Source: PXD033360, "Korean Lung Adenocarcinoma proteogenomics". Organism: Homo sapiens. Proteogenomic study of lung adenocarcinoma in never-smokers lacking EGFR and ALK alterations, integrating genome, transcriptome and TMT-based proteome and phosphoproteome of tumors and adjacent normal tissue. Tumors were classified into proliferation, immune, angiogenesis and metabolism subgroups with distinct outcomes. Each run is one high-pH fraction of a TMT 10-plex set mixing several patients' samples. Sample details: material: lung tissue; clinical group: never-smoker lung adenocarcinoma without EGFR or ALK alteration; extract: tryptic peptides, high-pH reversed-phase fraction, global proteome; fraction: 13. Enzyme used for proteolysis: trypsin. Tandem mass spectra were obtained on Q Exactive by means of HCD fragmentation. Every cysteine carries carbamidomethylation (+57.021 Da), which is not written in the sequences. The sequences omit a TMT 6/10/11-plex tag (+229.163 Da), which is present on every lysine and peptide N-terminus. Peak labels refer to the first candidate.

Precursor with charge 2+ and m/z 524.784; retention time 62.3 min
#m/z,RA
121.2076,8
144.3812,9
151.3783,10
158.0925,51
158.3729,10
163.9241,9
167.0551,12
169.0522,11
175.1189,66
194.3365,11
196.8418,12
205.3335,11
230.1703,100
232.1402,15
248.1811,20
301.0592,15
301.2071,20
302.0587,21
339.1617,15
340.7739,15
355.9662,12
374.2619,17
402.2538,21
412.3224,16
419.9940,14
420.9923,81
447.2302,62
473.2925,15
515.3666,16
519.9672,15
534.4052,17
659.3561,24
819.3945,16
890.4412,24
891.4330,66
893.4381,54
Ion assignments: {"y1 +R": 175.1189, "y2 +G": 232.1402, "y5 +GSA": 447.2302, "b1 +A": 301.2071, "b2 +T": 402.2538, "b3 +A": 473.2925, "b5 +EG": 659.3561, "y1-NH3": 158.0925, "a2": 374.2619, "cleaved tag": 230.1703}
Candidate: ATAEGSAGR
Confidence: 99%
Mods: only the fixed ones
Chemical formula: C39[13C]4H74N13[15N]O16
Calculated monoisotopic mass: 1047.5512 Da
Explained intensity: 43%
Backbone bonds with an ion: 7 of 8
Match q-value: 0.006
From protein: Rab11 family-interacting protein 1 (RAB11FIP1, Q6WKZ4)
Protein positions: 1130-1138
Observed mass: 1047.553 Da
Stretches of unproven order: S6-A7